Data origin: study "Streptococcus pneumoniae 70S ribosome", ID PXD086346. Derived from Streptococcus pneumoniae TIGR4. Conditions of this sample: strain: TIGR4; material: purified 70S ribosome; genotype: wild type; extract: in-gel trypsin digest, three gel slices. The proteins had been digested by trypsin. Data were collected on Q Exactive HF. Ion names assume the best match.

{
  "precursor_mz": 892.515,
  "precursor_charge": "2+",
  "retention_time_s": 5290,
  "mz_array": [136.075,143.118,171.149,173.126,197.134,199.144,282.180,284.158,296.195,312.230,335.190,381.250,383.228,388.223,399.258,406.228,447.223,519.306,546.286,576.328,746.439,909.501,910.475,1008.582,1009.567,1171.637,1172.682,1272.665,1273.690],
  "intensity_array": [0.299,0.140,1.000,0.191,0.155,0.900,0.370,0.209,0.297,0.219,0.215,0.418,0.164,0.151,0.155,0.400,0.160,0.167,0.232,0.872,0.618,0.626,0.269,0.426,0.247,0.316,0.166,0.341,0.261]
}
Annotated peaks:
imm. Y: 136.075
a2: 171.149
b2: 199.144
b3: 312.230
y3: 335.190
b4-H2O: 381.250
y4-H2O: 388.223
b4: 399.258
y4: 406.228
y5: 519.306
y6: 576.328
y8: 746.439
y9: 909.501
y10: 1008.582
y11: 1171.637
y12: 1272.665
Suggested sequence: VVISLTYVYGIGLATSK
Estimated probability: 99%
Elemental formula: C84H138N18O24
Protein's organism: Streptococcus pneumoniae
Stretches of unproven order: G10-I11, T15-K17